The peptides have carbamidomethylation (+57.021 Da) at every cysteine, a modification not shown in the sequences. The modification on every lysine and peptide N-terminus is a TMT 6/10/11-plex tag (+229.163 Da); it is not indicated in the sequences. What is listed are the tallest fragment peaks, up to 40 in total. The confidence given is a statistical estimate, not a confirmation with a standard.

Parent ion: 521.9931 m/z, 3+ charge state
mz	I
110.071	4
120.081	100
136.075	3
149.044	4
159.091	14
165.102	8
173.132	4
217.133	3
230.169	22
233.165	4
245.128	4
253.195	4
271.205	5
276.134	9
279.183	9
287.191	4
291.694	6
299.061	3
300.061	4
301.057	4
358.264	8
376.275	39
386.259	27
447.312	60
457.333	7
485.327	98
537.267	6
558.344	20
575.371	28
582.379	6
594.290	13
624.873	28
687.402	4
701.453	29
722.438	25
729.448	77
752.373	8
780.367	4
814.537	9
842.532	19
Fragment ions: y1+ (376.275), y2+ (447.312), y3+ (575.371), y4+ (722.438), b1+ (287.191), b2+ (386.259), b3+ (485.327), b4+ (582.379), b5+ (729.448), b6+ (842.532), y3-NH3+ (558.344), a2+ (358.264), a3+ (457.333), a5+ (701.453), a6+ (814.537), internal-PF-CO (217.133), internal-PF (245.128), internal-FQ (276.134), immonium F (120.081), tag ion (230.169)
Suggested sequence: GVVPFIFQAK
Confidence: 99%
Modifications: only the fixed ones; Theoretical neutral mass: 1562.9590 Da; Bonds covered: 9 of 9; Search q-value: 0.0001; Protein: Collagen alpha-3(VI) chain (Col6a3, E9PWQ3); Position in protein: 966-975; Residues the ladder does not order: none

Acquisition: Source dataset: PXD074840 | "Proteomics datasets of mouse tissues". Organism(s): Mus musculus. Sample conditions: strain: C57BL/6N; sex: male and female mixed in TMT set. Proteolytic enzyme: trypsin. Spectra were recorded on Orbitrap Exploris 240 using HCD fragmentation.